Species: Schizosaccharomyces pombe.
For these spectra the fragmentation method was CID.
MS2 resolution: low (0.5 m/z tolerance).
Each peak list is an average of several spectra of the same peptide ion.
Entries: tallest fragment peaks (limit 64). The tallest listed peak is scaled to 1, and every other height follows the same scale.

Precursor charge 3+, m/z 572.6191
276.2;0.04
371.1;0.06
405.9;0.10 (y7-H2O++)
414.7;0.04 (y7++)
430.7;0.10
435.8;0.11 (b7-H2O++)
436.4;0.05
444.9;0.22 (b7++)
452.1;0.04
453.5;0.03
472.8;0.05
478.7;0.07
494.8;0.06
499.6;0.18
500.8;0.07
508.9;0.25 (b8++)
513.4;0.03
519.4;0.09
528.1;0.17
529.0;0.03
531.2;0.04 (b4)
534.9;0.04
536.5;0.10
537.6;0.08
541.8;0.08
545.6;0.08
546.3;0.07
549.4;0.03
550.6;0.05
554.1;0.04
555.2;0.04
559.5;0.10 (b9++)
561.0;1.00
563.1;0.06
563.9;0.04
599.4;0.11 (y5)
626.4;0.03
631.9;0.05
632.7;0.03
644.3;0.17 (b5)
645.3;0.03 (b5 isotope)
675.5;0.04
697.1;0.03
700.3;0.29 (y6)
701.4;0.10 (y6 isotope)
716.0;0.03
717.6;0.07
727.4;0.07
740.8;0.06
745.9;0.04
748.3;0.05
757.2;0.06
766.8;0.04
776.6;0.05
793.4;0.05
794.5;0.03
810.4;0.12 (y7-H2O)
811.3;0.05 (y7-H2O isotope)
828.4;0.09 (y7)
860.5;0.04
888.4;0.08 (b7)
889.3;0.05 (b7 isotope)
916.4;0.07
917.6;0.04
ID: TYHELPFQTYFAAK (prob. 99%)
Chemical formula: C83H114N18O22
Explained intensity: 35%
Bond coverage: 5 of 13
From protein: Presequence protease, mitochondrial (cym1, O42908)
Residues the ladder does not order: T1-E4, P6-F7, Y10-K14